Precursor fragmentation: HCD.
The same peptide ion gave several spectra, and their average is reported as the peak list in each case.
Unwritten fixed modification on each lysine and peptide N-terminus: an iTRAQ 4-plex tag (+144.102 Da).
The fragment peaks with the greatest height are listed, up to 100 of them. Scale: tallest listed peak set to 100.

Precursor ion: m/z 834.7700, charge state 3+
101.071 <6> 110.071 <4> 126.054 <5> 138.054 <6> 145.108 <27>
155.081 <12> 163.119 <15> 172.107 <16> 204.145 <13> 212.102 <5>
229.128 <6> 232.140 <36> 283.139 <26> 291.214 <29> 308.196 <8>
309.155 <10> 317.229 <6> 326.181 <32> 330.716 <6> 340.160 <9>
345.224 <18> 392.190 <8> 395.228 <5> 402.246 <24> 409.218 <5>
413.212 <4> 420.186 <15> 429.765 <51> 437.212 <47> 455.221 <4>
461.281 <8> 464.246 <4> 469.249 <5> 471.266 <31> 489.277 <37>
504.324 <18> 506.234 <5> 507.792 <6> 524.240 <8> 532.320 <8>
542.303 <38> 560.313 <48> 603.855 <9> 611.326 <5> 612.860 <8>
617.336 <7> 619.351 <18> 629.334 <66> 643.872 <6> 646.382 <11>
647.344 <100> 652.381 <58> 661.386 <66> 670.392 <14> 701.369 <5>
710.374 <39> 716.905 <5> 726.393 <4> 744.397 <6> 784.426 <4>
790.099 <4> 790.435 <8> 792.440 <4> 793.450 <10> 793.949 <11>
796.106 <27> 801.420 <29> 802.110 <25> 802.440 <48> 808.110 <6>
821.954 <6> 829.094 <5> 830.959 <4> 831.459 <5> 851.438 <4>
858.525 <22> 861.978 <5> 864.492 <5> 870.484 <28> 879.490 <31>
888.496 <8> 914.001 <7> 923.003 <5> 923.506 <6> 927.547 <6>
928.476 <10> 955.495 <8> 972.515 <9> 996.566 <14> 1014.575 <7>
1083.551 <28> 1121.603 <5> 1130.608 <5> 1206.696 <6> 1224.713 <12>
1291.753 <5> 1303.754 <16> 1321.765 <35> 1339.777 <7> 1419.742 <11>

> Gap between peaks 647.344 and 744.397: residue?
The separation is 97.053, consistent with proline (P) at residue mass 97.053.

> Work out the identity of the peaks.
| m/z | ion |
|---|---|
| 101.071 | imm Q |
| 145.108 | whole tag |
| 155.081 | internal PG |
| 204.145 | a1 |
| 212.102 | internal GPG |
| 232.140 | b1 |
| 283.139 | internal PGQ |
| 291.214 | y1 |
| 308.196 | internal PPL |
| 309.155 | internal PGPG |
| 317.229 | a2 |
| 330.716 | y5^2 |
| 340.160 | internal GPGQ |
| 345.224 | b2 |
| 395.228 | internal PPLS |
| 402.246 | b3 |
| 429.765 | y7^2 |
| 437.212 | internal PGPGQ |
| 461.281 | a4 |
| 469.249 | internal PTRGG |
| 471.266 | b4-H2O |
| 489.277 | b4 |
| 504.324 | y4 |
| 507.792 | y9-H3PO4^2 |
| 532.320 | a5 |
| 542.303 | b5-H2O |
| 560.313 | b5 |
| 612.860 | y11-H3PO4^2 |
| 619.351 | a6 |
| 629.334 | b6-H2O |
| 647.344 | b6 |
| 661.386 | y12-H3PO4^2 |
| 701.369 | y12-H2O^2 |
| 710.374 | y12^2 |
| 726.393 | b7-H2O |
| 744.397 | b7 |
| 801.420 | b8 |
| 802.110 | precursor-H3PO4^3 |
| 802.440 | precursor-H3PO4^3 iso1 |
| 829.094 | precursor-NH3^3 |
| 830.959 | y16-H3PO4^2 |
| 831.459 | y16-H3PO4^2 iso1 |
| 851.438 | y15^2 |
| 858.525 | y7 |
| 879.490 | y17-H3PO4^2 |
| 923.003 | y18-H3PO4^2 |
| 923.506 | y18-H3PO4^2 iso1 |
| 927.547 | y8-H3PO4 |
| 928.476 | y17^2 |
| 955.495 | b10 |
| 1014.575 | y9-H3PO4 |
| 1083.551 | b11 |
| 1224.713 | y11-H3PO4 |
| 1321.765 | y12-H3PO4 |
| 1419.742 | y12 |

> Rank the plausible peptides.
{"SIGSASPGPGQPPLSS[Phospho]PTRGGVK": "fairly high", "SIGSASPGPGQPPLS[Phospho]SPTRGGVK": "very low"}
Too few site-determining ions to place the modification firmly.

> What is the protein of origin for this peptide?
Palmitoyltransferase ZDHHC5 (Zdhhc5, Q8VDZ4), residues 679 to 701.

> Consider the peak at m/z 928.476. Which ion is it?
At m/z 928.476: y17^2, corresponding to the last 17 residues (PGPGQPPLSSPTRGGVK), charge 2+.

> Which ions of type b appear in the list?
b1, b2, b3, b4, b5, b6, b7, b8, b10 and b11.

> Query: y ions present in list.
y1, y4, y5, y7, y12, y15 and y17.